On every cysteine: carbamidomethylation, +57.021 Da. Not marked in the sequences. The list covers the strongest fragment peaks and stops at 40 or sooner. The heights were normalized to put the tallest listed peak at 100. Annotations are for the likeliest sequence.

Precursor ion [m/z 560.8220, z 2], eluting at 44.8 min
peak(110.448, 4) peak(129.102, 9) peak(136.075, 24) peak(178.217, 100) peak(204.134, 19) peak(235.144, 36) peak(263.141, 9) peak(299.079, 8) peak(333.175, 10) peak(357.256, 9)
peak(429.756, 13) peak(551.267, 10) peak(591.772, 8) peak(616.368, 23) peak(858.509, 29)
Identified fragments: 129.102: y1-H2O; 136.075: imm(Y); 204.134: y2; 235.144: a2; 263.141: b2; 333.175: y3; 429.756: y7++; 616.368: y6; 858.509: y7
Candidate peptides:
1. YVK[GG]GLIEGK (0.99)
Molecular formula: C51H85N13O15; Mass error: +0.6 ppm; Matched intensity: 55%; Source protein: Extended synaptotagmin-1 (ESYT1, Q9BSJ8); Location: 347-355; Protein's organism: Homo sapiens; Measured neutral mass: 1119.629 Da; Stretches of unproven order: Y1-V2, G4-I6, G8-K9

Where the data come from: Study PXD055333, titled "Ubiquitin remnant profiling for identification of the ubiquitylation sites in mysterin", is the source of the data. The origin of the sample is Homo sapiens. Sample conditions: strain: HEK293T; material: cells; extract: K-ε-GG ubiquitin remnant peptide enrichment. The proteins underwent trypsin digestion. MS2 spectra: HCD, acquired on Orbitrap Fusion Lumos.